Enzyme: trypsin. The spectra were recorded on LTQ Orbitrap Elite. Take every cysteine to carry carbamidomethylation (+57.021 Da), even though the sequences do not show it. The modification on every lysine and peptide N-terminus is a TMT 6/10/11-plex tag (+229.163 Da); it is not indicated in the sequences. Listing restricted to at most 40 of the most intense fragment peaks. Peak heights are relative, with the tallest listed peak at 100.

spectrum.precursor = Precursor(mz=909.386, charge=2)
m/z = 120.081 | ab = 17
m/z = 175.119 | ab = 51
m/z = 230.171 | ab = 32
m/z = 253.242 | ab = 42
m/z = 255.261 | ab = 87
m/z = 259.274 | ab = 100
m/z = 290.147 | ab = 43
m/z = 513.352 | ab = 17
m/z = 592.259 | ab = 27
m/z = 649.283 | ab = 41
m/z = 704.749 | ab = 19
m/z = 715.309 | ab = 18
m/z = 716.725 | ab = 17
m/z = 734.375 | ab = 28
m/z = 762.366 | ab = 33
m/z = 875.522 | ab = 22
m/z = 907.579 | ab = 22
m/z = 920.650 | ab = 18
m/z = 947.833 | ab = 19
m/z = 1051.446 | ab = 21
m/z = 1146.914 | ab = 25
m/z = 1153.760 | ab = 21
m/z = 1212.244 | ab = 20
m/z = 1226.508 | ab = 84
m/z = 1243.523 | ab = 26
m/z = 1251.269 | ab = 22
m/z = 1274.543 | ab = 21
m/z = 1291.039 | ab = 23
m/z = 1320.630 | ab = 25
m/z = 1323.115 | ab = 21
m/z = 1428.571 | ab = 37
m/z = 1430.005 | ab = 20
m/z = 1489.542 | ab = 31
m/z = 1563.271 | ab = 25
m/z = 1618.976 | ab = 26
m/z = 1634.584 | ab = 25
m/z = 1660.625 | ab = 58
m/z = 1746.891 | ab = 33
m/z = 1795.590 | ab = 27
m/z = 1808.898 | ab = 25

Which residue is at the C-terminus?
R (arginine).

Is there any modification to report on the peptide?
None to report.

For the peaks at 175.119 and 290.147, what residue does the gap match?
Peak-to-peak difference 115.028; matches aspartate (D), residue mass 115.027.

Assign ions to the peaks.
m/z 175.119: y1
m/z 290.147: y2
m/z 1226.508: y10
m/z 1428.571: y12
m/z 592.259: b3
m/z 649.283: b4
m/z 762.366: b5
m/z 1051.446: b7
m/z 734.375: a5
m/z 120.081: imm(F)
m/z 230.171: tag ion

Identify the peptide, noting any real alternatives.
#1 CSDGIECFSQDDR (confident, 99%)

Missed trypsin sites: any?
Missed sites: 0.

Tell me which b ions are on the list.
b3, b4, b5 and b7.

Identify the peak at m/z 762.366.
You are looking at b5 at m/z 762.366, which corresponds to the first 5 residues (CSDGI), charge 1+.

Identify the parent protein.
Uncharacterized protein (MGAL_10B031612, A0A8B6EJW0), residues 115 to 127.